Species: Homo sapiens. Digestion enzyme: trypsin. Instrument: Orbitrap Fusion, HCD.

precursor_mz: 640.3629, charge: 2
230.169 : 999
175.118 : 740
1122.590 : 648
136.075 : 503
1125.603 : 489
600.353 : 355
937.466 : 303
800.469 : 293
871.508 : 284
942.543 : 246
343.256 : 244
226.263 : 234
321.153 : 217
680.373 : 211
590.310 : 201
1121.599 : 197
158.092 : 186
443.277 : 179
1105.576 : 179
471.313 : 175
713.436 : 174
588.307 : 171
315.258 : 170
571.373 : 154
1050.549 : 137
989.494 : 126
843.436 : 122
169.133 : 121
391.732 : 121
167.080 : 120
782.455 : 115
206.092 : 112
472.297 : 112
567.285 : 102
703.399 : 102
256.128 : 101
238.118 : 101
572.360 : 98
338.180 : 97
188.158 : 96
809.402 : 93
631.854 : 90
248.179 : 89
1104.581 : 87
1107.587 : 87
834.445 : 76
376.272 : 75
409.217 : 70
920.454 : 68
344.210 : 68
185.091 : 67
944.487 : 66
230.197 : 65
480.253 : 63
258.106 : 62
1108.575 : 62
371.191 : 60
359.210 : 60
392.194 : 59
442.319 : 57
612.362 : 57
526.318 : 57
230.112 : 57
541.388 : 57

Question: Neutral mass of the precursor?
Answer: Evaluating 2 × (m/z − 1.00728) gives 1278.711 Da.

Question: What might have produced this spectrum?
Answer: [TMT6plex]-LQELSAAYR
Estimated confidence: 99%

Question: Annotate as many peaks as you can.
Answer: cleaved tag at 230.169, y1 at 175.118, immonium Y at 136.075, b3 at 600.353, y8 at 937.466, b5 at 800.469, b6 at 871.508, b7 at 942.543, b1 at 343.256, y2-NH3 at 321.153, y6 at 680.373, y1-NH3 at 158.092, b2 at 471.313, b4 at 713.436, a1 at 315.258, b5-H2O at 782.455, y5 at 567.285, a3 at 572.360, y2 at 338.180, y7 at 809.402, p-NH3++ at 631.854, y3 at 409.217, y8-NH3 at 920.454, y4 at 480.253, int QE at 258.106, int QEL at 371.191, y3-NH3 at 392.194, int SAA at 230.112

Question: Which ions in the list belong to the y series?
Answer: y1, y2, y3, y4, y5, y6, y7 and y8.